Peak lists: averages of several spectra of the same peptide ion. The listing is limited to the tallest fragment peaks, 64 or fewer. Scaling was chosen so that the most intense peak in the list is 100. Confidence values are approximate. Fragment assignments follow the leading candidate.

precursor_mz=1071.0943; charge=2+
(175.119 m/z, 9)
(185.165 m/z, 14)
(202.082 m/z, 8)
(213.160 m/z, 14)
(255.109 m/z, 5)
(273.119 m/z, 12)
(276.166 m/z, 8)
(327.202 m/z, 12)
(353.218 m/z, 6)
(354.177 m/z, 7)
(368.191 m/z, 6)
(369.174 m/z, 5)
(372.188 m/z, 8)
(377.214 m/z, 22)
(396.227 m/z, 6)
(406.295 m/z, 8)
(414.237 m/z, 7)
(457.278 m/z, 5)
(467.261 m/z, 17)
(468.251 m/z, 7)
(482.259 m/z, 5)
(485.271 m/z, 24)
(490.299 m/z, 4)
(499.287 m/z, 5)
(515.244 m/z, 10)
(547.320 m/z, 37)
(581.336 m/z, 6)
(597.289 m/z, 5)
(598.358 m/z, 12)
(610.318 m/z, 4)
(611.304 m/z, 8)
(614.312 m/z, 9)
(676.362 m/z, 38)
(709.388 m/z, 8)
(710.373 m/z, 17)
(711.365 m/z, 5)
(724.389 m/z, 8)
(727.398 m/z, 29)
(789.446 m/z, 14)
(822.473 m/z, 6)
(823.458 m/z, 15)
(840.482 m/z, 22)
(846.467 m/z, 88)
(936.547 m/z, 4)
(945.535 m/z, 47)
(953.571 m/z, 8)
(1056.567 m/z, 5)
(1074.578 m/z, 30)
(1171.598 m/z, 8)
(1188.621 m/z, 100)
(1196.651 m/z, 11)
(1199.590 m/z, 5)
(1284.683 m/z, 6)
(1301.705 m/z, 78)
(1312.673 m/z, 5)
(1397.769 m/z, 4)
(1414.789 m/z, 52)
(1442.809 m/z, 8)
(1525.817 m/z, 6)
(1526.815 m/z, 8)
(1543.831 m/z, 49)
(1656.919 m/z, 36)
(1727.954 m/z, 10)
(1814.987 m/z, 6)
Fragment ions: 1188.621 y11, 846.467 y8, 1301.705 y12, 1414.789 y13, 1543.831 y14, 945.535 y9, 676.362 y6, 547.320 y5, 1656.919 y15, 1074.578 y10, 727.398 b7, 485.271 b5, 840.482 b8, 377.214 y3, 467.261 b5-H2O, 710.373 b7-NH3, 823.458 b8-NH3, 789.446 y7, 213.160 b2, 185.165 a2, 598.358 b6, 273.119 internal NSA, 327.202 b3, 1196.651 b11, 1727.954 y16, 175.119 y1, 202.082 internal NS, 1171.598 y11-NH3, 276.166 y2, 953.571 b9, 709.388 b7-H2O, 1526.815 y14-NH3, 414.237 b4, 396.227 b4-H2O, 1284.683 y12-NH3, 1814.987 y17, 1525.817 y14-H2O, 822.473 b8-H2O, 457.278 a5, 255.109 internal NSA-H2O, 711.365 b7-NH3 isotope, 1056.567 y10-H2O, 490.299 y4, 1397.769 y13-NH3, 936.547 b9-NH3
Proposed sequence: VINSALELLNEVGIEGLTTR, almost certain

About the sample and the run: Organism: Escherichia coli. Ions fragmented via HCD.